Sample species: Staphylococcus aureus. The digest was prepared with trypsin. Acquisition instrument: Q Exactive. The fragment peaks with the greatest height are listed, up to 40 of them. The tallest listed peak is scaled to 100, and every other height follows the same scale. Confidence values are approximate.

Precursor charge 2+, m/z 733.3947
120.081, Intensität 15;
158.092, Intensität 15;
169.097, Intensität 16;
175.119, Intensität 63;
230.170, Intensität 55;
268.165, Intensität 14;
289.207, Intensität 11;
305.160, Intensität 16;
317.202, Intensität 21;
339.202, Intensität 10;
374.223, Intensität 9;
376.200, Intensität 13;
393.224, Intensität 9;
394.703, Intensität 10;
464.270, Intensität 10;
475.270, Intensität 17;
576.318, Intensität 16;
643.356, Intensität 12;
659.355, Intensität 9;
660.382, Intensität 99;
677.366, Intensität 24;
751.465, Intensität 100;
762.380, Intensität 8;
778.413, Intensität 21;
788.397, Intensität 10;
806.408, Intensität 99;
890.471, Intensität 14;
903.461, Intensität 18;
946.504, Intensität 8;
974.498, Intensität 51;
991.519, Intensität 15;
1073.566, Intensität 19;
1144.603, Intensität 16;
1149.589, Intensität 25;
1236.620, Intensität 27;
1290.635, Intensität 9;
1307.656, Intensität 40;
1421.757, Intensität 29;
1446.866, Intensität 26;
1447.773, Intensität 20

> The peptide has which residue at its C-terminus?
R, that is, arginine.

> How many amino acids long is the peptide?
Its length is 12 residues.

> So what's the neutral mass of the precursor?
It is 1464.775 Da, since (m/z − 1.00728) × 2 gives that value.

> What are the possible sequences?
{"[+229.1629]-SGTTTEPAVAFR": 0.99}

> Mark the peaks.
mz,ion
120.081,immonium F
158.092,y1-NH3
169.097,internal PA
175.119,y1
230.170,intact tag
268.165,internal PAV
289.207,a1
305.160,y2-NH3
317.202,b1
339.202,internal PAVA
374.223,b2
376.200,y3-NH3
393.224,y3
475.270,b3
576.318,b4
643.356,y6-NH3
659.355,b5-H2O
660.382,y6
677.366,b5
778.413,a6
788.397,b6-H2O
806.408,b6
890.471,y8
903.461,b7
946.504,a8
974.498,b8
991.519,y9
1073.566,b9
1144.603,b10
1149.589,y11